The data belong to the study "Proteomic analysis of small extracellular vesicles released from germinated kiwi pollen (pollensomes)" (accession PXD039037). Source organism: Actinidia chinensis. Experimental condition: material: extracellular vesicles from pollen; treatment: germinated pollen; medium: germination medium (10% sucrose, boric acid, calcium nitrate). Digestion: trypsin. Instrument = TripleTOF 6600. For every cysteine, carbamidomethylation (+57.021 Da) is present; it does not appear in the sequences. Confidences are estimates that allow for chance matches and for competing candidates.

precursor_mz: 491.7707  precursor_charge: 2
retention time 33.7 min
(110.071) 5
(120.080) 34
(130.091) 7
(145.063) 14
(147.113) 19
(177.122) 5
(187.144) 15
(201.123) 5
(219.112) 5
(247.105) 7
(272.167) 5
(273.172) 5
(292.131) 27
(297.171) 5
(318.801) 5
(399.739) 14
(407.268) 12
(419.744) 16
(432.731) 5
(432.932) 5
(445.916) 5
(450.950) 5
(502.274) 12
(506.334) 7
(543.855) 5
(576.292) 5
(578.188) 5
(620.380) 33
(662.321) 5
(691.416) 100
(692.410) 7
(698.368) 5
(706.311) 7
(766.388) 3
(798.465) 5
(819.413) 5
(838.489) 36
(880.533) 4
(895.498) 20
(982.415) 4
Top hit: SGFANVFIK [99%]
Mods: none
Molecular formula: C47H71N11O12
Calculated mass: 981.5284 Da
Cleavages seen: 7 of 8
From protein: Polyadenylate-binding protein like (CEY00_Acc04954, A0A2R6RNT6)
Protein positions: 114-122
Taxon: Actinidia chinensis
Neutral mass: 981.527 Da
Order not fixed by the main ion series: F7-I8
Fragment ions:
| m/z | ion |
|---|---|
| 147.113 | y1 +K |
| 407.268 | y3 +FI |
| 506.334 | y4 +V |
| 620.380 | y5 +N |
| 691.416 | y6 +A |
| 838.489 | y7 +F |
| 419.744 | y7++ |
| 895.498 | y8 +G |
| 145.063 | b2 +SG |
| 292.131 | b3 +F |
| 576.292 | b6 +ANV |
| 706.311 | b7-NH3 |
| 819.413 | b8-NH3 |
| 219.112 | internal-FA |
| 120.080 | immonium F |